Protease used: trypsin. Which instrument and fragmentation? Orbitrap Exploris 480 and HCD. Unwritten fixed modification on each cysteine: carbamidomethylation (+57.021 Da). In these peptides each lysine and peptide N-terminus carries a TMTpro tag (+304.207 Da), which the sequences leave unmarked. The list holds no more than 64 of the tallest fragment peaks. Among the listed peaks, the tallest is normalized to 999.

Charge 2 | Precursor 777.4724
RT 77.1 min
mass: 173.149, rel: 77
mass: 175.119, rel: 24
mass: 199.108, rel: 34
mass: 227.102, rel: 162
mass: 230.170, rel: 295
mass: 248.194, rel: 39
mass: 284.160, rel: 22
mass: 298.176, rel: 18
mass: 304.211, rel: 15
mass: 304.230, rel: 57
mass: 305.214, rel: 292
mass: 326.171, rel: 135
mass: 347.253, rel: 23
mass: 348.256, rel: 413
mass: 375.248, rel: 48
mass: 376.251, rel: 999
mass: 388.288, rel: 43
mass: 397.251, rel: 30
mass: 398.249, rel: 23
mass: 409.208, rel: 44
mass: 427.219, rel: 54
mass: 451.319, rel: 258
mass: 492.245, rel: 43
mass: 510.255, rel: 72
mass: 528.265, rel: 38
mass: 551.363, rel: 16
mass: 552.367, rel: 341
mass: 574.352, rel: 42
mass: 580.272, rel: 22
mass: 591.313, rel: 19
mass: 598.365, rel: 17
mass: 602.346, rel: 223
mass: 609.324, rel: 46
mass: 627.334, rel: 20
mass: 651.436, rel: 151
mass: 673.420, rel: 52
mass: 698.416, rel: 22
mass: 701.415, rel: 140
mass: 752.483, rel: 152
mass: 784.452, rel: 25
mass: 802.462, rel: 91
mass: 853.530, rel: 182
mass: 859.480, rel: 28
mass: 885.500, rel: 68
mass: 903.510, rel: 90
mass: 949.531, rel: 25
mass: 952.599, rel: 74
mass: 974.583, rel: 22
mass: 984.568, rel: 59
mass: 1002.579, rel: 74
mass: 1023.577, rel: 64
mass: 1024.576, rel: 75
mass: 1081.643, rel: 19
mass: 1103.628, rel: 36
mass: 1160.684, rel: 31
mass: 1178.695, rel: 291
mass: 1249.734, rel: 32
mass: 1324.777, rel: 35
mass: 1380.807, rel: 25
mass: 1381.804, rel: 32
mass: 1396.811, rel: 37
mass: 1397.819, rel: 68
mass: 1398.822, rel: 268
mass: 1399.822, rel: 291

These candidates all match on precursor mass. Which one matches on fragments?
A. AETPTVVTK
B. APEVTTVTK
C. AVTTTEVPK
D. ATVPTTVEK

B, peptide APEVTTVTK.

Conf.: firm, 99%
Marked peaks: b1+ 376.251 | a1+ 348.256 | y2+ 552.367 | whole tag 305.214 | y8+ 1178.695 | y1+ 451.319 | b3+ 602.346 | y5+ 853.530 | int(PE) 227.102 | y4+ 752.483 | y3+ 651.436 | b4+ 701.415 | int(PEV) 326.171 | b5+ 802.462 | b6+ 903.510 | b7+ 1002.579 | y6+ 952.599 | b6-H2O+ 885.500 | b7-H2O+ 984.568 | int(PEVT) 427.219 | a4+ 673.420 | a3+ 574.352 | int(PEVTT) 528.265 | b8+ 1103.628 | int(PE-CO) 199.108 | y8-H2O+ 1160.684 | b5-H2O+ 784.452 | a7+ 974.583 | int(PEVTTV) 627.334 | y7+ 1081.643